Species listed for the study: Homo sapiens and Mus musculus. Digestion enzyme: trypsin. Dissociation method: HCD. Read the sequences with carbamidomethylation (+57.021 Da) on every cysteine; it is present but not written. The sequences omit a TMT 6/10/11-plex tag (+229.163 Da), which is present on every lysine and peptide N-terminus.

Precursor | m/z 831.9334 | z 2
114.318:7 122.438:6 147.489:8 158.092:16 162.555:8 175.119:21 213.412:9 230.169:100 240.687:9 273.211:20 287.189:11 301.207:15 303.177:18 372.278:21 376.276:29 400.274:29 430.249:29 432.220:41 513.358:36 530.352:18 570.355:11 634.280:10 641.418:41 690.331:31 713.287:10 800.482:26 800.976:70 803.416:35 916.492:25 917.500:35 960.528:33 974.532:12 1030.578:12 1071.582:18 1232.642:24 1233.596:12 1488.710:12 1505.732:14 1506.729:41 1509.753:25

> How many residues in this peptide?
Number of residues: 13.

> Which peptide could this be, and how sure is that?
AEMELLISDEAGR
Confidence: 99%
Runners-up: -

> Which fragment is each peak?
| m/z | ion |
|---|---|
| 158.092 | y1-NH3 |
| 175.119 | y1 |
| 230.169 | tag ion |
| 273.211 | a1 |
| 301.207 | b1 |
| 303.177 | y3 |
| 430.249 | b2 |
| 432.220 | y4 |
| 634.280 | y6 |
| 690.331 | b4 |
| 803.416 | b5 |
| 916.492 | b6 |

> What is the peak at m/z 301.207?
m/z 301.207 represents b1, namely the first residue (A), charge 1+.

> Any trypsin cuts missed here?
None were missed.

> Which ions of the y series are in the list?
y1, y3, y4 and y6.